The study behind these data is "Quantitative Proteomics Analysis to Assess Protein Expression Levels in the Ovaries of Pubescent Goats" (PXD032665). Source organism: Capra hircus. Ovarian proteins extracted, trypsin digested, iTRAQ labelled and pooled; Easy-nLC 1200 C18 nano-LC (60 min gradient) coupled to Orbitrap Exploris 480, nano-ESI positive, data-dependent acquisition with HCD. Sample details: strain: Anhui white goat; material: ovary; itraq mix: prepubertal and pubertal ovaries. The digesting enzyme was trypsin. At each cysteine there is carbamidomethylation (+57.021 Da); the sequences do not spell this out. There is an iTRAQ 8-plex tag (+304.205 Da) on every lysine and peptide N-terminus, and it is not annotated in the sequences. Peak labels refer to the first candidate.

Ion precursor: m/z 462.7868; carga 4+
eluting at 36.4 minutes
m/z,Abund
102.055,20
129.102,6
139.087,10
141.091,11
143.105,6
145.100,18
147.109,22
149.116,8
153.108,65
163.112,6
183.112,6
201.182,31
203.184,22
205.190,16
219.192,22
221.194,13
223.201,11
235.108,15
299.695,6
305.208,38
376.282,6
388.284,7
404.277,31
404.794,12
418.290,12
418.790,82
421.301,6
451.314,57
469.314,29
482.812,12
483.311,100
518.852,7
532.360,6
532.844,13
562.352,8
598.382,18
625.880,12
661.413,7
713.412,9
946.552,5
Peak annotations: 451.314: y1 +K; 598.382: y2 +F; 299.695: y2++; 713.412: y3 +D; 404.277: b1 +V; 418.790: b2++ +K; 483.311: b3++ +E; 532.844: b4++ +V; 625.880: b6++ +AD; 376.282: a1; 661.413: internal KEV; 102.055: Imm-E; 305.208: cleaved tag
Interpretation: VKEVADFK
Probability: 99%
Other contenders: none close
Modifications: only the fixed ones
Molecular formula: C64[13C]21H142N19[15N]3O22
Calculated monoisotopic mass: 1847.1285 Da
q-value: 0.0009